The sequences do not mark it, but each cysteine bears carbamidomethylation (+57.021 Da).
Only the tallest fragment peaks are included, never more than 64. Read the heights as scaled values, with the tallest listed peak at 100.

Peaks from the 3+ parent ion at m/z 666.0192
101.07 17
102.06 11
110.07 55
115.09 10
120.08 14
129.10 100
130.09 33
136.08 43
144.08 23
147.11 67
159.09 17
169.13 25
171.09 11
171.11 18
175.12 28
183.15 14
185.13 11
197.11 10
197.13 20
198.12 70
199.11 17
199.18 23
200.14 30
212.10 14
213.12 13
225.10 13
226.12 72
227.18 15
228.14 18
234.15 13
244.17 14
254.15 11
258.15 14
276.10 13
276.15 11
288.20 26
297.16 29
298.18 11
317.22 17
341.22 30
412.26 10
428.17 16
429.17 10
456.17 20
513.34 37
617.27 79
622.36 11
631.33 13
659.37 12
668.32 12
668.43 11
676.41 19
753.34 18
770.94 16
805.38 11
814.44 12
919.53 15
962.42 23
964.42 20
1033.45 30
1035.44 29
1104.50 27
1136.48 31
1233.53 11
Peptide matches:
1) ACSHPISPNLDKYPVGLK - probable, 90%
Modified residues: only the fixed ones; Mass error: +5.5 ppm; Cleavages seen: 7 of 17; Protein match: Presequence protease, mitochondrial (CYM1, Q5A301); Order not shown by the fragments: A1-H4, P5-S7, P8-L10, D11-K12, P14-V15, G16-L17
Fragment annotation:
m/z 129.10: y1-H2O
m/z 147.11: y1
m/z 110.07: immonium H
m/z 136.08: immonium Y
m/z 513.34: y5
m/z 130.09: y1-NH3
m/z 456.17: b4
m/z 676.41: y6
m/z 753.34: b7
m/z 317.22: y3
m/z 770.94: y14²⁺
m/z 428.17: a4
m/z 919.53: y8
m/z 254.15: int PVG
m/z 298.18: int PIS
m/z 622.36: y11²⁺

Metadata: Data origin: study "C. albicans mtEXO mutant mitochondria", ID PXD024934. The sample under study is from Candida albicans. Sample details: material: isolated mitochondria; extract: FASP trypsin digest. Digestion enzyme: trypsin. Fragmentation: HCD; instrument: LTQ Orbitrap Elite.